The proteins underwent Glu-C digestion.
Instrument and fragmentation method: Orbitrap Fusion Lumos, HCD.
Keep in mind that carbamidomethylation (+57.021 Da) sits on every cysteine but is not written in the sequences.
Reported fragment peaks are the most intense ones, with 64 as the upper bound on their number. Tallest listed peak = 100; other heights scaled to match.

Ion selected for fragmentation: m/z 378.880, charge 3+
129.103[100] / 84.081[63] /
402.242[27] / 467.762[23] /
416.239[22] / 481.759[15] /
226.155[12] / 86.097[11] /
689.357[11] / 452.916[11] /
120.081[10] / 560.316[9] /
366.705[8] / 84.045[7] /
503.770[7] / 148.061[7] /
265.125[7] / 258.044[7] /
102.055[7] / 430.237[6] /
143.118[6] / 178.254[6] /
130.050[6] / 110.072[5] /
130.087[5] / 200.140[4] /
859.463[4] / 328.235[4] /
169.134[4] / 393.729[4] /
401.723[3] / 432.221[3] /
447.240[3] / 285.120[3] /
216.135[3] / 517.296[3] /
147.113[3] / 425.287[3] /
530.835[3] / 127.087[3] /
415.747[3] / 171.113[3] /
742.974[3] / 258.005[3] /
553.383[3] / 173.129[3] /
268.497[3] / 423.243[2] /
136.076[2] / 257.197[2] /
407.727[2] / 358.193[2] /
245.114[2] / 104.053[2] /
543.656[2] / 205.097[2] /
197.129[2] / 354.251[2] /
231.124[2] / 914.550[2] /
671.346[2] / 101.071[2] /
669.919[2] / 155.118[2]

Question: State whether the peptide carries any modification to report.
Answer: No.

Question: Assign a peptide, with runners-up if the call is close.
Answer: KFGLEKRQE
Estimated probability: 0.99

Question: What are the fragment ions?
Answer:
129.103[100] [unknown] / 84.081[63] [immonium K-NH3] /
402.242[27] [unknown] / 467.762[23] [unknown] /
416.239[22] [unknown] / 481.759[15] [unknown] /
226.155[12] [unknown] / 86.097[11] [immonium L/I] /
689.357[11] [y_5] / 452.916[11] [unknown] /
120.081[10] [immonium F] / 560.316[9] [y_4] /
366.705[8] [unknown] / 84.045[7] [immonium E-H2O] /
503.770[7] [y_8 2+] / 148.061[7] [y_1] /
265.125[7] [unknown] / 258.044[7] [unknown] /
102.055[7] [immonium E] / 430.237[6] [y_7 2+] /
143.118[6] [unknown] / 178.254[6] [unknown] /
130.050[6] [y_1-H2O] / 110.072[5] [unknown] /
130.087[5] [unknown] / 200.140[4] [unknown] /
859.463[4] [y_7] / 328.235[4] [unknown] /
169.134[4] [unknown] / 393.729[4] [unknown] /
401.723[3] [y_6 2+] / 432.221[3] [y_3] /
447.240[3] [unknown] / 285.120[3] [unknown] /
216.135[3] [unknown] / 517.296[3] [unknown] /
147.113[3] [unknown] / 425.287[3] [unknown] /
530.835[3] [unknown] / 127.087[3] [unknown] /
415.747[3] [unknown] / 171.113[3] [unknown] /
742.974[3] [unknown] / 258.005[3] [unknown] /
553.383[3] [unknown] / 173.129[3] [unknown] /
268.497[3] [unknown] / 423.243[2] [unknown] /
136.076[2] [unknown] / 257.197[2] [unknown] /
407.727[2] [unknown] / 358.193[2] [unknown] /
245.114[2] [unknown] / 104.053[2] [unknown] /
543.656[2] [unknown] / 205.097[2] [unknown] /
197.129[2] [unknown] / 354.251[2] [unknown] /
231.124[2] [unknown] / 914.550[2] [unknown] /
671.346[2] [y_5-H2O] / 101.071[2] [immonium Q] /
669.919[2] [unknown] / 155.118[2] [unknown]

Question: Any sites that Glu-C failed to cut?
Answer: 1, after E5.